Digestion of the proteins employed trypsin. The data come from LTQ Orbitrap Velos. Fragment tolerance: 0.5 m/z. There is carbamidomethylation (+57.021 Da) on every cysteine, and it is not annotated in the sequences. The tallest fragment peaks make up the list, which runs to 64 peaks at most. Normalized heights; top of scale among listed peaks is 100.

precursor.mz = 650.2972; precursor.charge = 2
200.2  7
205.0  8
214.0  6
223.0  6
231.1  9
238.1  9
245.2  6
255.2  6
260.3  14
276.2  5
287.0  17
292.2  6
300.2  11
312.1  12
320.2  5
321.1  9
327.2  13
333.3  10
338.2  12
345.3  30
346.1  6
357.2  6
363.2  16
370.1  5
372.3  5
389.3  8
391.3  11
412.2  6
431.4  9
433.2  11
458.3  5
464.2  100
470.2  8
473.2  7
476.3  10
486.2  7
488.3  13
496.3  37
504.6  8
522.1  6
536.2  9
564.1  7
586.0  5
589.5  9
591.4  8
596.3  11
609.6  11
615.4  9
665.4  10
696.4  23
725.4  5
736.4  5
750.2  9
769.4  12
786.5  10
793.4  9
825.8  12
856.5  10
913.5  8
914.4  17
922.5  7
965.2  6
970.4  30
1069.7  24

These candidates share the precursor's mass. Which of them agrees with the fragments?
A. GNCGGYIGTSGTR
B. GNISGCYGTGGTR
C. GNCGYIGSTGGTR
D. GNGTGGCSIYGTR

D fits best.

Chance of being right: 99%
What each peak is: y2+ 276.2; b4-H2O+ 312.1; y3+ 333.3; b5-NH3+ 370.1; y4+ 496.3; y10++ 536.2; y5-H2O+ 591.4; y6+ 696.4; y7+ 856.5; y8+ 913.5; y9+ 970.4